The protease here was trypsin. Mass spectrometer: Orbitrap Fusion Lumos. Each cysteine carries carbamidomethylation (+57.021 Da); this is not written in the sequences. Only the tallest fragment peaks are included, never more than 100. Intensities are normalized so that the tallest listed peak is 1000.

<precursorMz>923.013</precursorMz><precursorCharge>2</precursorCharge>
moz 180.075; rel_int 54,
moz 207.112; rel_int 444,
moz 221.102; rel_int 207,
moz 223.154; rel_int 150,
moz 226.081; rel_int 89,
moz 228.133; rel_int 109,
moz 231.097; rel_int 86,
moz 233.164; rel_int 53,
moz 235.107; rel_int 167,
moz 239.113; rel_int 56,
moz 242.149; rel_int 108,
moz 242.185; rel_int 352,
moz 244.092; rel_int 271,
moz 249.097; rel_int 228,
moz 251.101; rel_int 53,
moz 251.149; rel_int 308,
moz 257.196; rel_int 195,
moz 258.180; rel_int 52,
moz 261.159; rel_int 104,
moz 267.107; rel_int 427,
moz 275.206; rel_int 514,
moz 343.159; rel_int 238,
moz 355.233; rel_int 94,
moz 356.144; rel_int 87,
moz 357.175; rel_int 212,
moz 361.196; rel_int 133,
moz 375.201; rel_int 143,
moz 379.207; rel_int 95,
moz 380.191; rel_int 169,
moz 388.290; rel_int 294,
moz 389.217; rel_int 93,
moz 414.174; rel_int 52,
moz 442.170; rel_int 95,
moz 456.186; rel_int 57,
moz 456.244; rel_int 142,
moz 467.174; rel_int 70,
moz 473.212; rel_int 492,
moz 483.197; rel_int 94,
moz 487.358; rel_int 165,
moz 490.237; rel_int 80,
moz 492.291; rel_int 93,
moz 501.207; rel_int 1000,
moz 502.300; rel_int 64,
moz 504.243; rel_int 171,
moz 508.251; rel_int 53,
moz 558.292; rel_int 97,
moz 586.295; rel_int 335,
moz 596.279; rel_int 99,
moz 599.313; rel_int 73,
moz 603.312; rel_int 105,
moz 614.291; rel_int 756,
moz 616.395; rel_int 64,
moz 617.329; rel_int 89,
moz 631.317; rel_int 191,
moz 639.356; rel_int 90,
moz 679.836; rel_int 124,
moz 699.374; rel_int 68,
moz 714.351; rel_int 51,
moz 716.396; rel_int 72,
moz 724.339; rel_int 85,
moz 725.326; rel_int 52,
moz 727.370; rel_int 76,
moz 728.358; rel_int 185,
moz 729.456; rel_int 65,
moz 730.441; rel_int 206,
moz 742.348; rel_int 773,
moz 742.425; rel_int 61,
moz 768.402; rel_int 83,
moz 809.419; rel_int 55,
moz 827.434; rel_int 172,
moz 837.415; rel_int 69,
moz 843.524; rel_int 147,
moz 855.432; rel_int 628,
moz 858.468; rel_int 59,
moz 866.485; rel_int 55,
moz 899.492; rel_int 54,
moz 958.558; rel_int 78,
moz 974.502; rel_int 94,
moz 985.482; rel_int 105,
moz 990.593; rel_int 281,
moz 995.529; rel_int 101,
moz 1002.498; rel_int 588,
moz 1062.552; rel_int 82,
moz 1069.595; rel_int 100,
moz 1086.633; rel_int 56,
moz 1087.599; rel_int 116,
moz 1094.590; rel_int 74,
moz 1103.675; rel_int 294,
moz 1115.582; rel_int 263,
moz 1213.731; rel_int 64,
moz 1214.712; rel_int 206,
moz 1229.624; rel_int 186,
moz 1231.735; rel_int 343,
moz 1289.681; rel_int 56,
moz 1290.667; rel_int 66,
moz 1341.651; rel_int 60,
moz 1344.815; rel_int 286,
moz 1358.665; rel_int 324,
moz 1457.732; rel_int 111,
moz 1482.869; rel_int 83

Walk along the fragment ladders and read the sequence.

The 2+ precursor at m/z 923.013 corresponds to a neutral mass of 1844.011 Da.

We read the y series from the C-terminus, starting from water plus a proton (19.018):
y2 275.206: +256.188 = tentatively K + K
y3 388.290: +113.084 = L/I
y4 487.358: +99.068 = V
y5 616.395: +129.037 = E
y6 730.441: +114.046 = N
y7 843.524: +113.083 = L/I
y8 990.593: +147.069 = F
y9 1103.675: +113.082 = L/I
y10 1231.735: +128.060 = Q
y11 1344.815: +113.080 = L/I
MH+ - last y ion: 500.20 = a gap (residues unknown)

Reading the b ions from the N-terminus, with a proton (1.007) as the start:
b2 235.107: +234.100 = maybe A + Y, or F + S, or H + P; order not shown
b4 501.207: +266.100 = maybe E + H; order not shown
b5 614.291: +113.084 = L/I
b6 742.348: +128.057 = Q
b7 855.432: +113.084 = L/I
b8 1002.498: +147.066 = F
b9 1115.582: +113.084 = L/I
b10 1229.624: +114.042 = N
b11 1358.665: +129.041 = E
b12 1457.732: +99.067 = V
Delta (MH+ - H2O - last b): 369.28 = a gap (residues unknown)

That gives [234.100 Da][266.100 Da]LQLFLNEVL[256.188 Da]; these steps do not settle the rest. Each L may be isoleucine.

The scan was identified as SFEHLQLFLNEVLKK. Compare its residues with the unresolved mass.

- SF: calculated 234.100, observed 234.100
- EH: calculated 266.102, observed 266.100
- KK: calculated 256.190, observed 256.188
Its calculated mass is 1844.020 Da, and the precursor gives 1844.011.

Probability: 0.99
Fragment assignments: y(2) = 275.206; y(3) = 388.290; y(4) = 487.358; y(5) = 616.395; y(6) = 730.441; y(7) = 843.524; y(8) = 990.593; y(9) = 1103.675; y(10) = 1231.735; y(11) = 1344.815; b(2) = 235.107; b(4) = 501.207; b(5) = 614.291; b(6) = 742.348; b(7) = 855.432; b(8) = 1002.498; b(9) = 1115.582; b(9)^2+ = 558.292; b(10) = 1229.624; b(11) = 1358.665; b(11)^2+ = 679.836; b(12) = 1457.732; y(2)-18 = 257.196; y(2)-17 = 258.180; y(10)-18 = 1213.731; y(10)-17 = 1214.712; b(4)-18 = 483.197; b(5)-18 = 596.279; b(6)-18 = 724.339; b(6)-17 = 725.326; b(7)-18 = 837.415; b(11)-17 = 1341.651; a(2) = 207.112; a(4) = 473.212; a(5) = 586.295; a(6) = 714.351; a(7) = 827.434; a(8) = 974.502; internal HL-28 = 223.154; internal NE-18 = 226.081; internal LN = 228.133; internal LF-28 = 233.164; internal EH-28 = 239.113; internal LQ = 242.149; internal LK = 242.185; internal NE = 244.092; internal EH-18 = 249.097; internal HL = 251.149; internal LF = 261.159; internal EH = 267.107; internal NEV = 343.159; internal LQL = 355.233; internal LNE = 357.175; internal FLN = 375.201; internal HLQ = 379.207; internal EHL = 380.191; internal QLF = 389.217; internal FEH = 414.174; internal LNEV = 456.244; internal HLQL = 492.291; internal LQLF = 502.300; internal FLNE = 504.243; internal EHLQ = 508.251